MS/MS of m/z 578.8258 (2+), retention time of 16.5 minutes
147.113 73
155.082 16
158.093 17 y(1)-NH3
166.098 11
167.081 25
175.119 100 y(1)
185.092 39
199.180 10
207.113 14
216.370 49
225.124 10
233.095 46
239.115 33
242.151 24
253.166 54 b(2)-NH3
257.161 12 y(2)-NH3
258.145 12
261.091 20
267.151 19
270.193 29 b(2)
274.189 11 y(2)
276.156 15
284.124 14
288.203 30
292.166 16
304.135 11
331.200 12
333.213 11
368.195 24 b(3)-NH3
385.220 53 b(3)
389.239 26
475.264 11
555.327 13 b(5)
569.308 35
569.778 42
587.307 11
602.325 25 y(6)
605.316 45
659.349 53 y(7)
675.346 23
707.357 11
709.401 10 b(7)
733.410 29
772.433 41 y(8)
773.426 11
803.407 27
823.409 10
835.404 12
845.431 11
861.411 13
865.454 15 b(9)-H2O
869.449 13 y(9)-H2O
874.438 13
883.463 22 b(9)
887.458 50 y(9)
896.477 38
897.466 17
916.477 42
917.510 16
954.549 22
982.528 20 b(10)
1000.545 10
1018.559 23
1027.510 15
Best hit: LRDLGPGSSVR
Probability: 99%
Error: +0.9 ppm
Explained intensity: 35%
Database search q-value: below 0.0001
Protein: Agrin (AGRN, A0A3Q1LTY7)
Species: Bos taurus
Likely interfering peptide: GPEAQAESAAAR [z=2] - 155.082 is b(2), 284.124 is b(3), 475.264 is y(5), 675.346 is y(7), 874.438 is y(9)

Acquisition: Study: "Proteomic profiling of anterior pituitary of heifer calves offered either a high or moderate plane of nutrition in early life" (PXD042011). Sample from Bos taurus. Conditions of this sample: material: anterior pituitary; time: 21 weeks of age. Enzyme: trypsin. How were the spectra acquired? On Q Exactive HF, using HCD.